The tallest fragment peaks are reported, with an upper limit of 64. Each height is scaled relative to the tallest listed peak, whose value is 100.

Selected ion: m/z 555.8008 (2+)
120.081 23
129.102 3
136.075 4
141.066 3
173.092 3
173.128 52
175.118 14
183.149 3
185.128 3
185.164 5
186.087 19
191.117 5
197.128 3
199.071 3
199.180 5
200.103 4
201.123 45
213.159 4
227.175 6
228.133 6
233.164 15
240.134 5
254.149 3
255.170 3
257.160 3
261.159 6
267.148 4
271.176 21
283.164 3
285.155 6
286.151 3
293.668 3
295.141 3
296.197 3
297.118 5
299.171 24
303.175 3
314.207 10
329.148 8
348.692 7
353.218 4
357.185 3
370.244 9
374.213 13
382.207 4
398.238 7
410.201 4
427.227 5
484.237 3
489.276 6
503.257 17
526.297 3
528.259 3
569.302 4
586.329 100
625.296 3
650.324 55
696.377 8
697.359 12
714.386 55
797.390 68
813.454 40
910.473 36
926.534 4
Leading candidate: SLLFFEAQR
Confidence in the match: fairly high, 85%
Other candidates: SILFFEAQR (very low, 10%)
Leucine and isoleucine cannot be told apart here.
Modifications: none | Elemental formula: C52H79N13O14 | Precursor mass error: +0.1 ppm | Intensity explained: 48% | Bond coverage: 7 of 8 | Observed mass: 1109.587 Da
Peak annotations under the best match:
imm F	120.08
a2	173.13
y1	175.12
LL-28 internal	199.18
AQ internal	200.10
b2	201.12
LL internal	227.18
LF-28 internal	233.16
LF internal	261.16
FF-28 internal	267.15
y2-17	286.15
FF internal	295.14
b3-18	296.20
y2	303.18
b3	314.21
y3-17	357.19
y3	374.21
y4	503.26
y5	650.32
y6	797.39
y7	910.47

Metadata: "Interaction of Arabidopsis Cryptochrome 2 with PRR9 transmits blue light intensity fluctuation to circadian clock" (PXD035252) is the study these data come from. The sample analysed here came from Arabidopsis thaliana. Two-week-old PRR9:PRR9-GFP seedlings, 5 h blue light; GFP-Trap immunoprecipitation, on-bead trypsin digestion; 20 cm EASY-Spray C18 nanoLC, 75 min gradient; Orbitrap Fusion Lumos DDA with HCD; Proteome Discoverer 2.4 with phosphorylation as variable modification. Experimental condition: genotype: PRR9:PRR9-GFP transgenic; material: seedlings; treatment: blue light 40 µmol m-2 s-1; time: 5 h blue light from ZT0 (ZT5); medium: MS medium with 3% sucrose; extract: GFP-Trap immunoprecipitation of PRR9-GFP, on-bead trypsin digest. Digestion of the proteins employed trypsin. Acquisition details: instrument Orbitrap Fusion Lumos, fragmentation HCD.